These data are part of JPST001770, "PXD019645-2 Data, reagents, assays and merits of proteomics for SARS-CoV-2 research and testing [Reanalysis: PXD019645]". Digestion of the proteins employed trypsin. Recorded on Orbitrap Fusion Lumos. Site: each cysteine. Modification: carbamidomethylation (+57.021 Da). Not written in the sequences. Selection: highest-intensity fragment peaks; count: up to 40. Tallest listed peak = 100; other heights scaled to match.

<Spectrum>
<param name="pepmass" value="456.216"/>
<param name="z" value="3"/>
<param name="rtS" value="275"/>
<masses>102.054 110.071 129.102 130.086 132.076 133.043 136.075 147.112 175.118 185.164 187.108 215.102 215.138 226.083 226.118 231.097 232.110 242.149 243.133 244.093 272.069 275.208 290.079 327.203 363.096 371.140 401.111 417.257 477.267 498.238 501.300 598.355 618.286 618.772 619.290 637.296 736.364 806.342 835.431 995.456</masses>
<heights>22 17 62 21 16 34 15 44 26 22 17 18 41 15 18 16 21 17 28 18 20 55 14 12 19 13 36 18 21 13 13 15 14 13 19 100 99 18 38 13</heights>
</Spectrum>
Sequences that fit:
  IEECVVCSDKK (confidence 0.99)
Theoretical neutral mass: 1365.6268 Da; Intensity explained: 65%; Backbone bonds with an ion: 8 of 10; Stretches of unproven order: I1-E2, S8-D9
Fragment matches: 147.112 y1 +K, 275.208 y2 +K, 477.267 y4 +SD, 637.296 y5 +C, 736.364 y6 +V, 835.431 y7 +V, 995.456 y8 +C, 498.238 y8^2, 243.133 b2 +IE, 129.102 y1-18, 130.086 y1-17, 187.108 y3-17^2, 619.290 y5-18, 215.138 a2, 272.069 int(EC-18), 290.079 int(EC), 363.096 int(CSD), 102.054 E immonium, 133.043 C(cam) immonium